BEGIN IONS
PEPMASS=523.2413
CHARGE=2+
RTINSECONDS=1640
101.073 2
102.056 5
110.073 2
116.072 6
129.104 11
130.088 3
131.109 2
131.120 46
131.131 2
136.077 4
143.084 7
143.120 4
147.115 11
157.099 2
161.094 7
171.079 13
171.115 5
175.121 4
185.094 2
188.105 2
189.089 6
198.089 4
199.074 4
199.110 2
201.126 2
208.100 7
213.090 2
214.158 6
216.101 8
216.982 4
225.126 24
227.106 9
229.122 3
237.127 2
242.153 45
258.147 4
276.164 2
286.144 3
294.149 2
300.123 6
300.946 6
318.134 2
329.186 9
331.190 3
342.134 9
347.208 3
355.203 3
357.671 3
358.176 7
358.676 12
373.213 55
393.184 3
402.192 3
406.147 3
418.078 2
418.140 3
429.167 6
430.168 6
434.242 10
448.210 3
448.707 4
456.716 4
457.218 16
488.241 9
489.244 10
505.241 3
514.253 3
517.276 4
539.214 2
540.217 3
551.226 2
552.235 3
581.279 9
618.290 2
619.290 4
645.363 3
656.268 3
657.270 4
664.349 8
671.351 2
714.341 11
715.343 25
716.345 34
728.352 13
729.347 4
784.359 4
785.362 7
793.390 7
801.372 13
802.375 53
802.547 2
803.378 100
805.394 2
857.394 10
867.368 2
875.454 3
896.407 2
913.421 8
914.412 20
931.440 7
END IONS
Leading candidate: STEFM[+15.9949]SATR
Reliability: very likely, 90%
Calculated monoisotopic mass: 1044.4546 Da | Intensity explained: 12% | Source protein: Large ribosomal subunit assembly factor BipA (typA, A0AB35FWT7) | Species: Leuconostoc gelidum
Annotated peaks:
y1	175.121
y3	347.208
y4	434.242
y5	581.279
y6	728.352
y7	857.394
b2	189.089
b3	318.134
y5-CH4SO	517.276
y6-CH4SO	664.349
y7-CH4SO	793.390
b2-H2O	171.079
b3-H2O	300.123
a2	161.094
E immonium	102.056

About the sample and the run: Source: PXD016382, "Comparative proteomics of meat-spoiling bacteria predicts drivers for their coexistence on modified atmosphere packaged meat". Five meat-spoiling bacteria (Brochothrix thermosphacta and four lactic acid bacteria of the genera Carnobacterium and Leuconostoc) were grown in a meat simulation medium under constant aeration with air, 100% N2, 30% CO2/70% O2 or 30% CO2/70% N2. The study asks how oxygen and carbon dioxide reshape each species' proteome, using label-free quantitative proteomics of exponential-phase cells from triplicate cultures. Recorded for this sample: material: bacterial cells; medium: meat simulation medium; time: exponential growth phase. Digestion enzyme: trypsin. Instrument used: Q Exactive HF-X. Fragmentation used: HCD.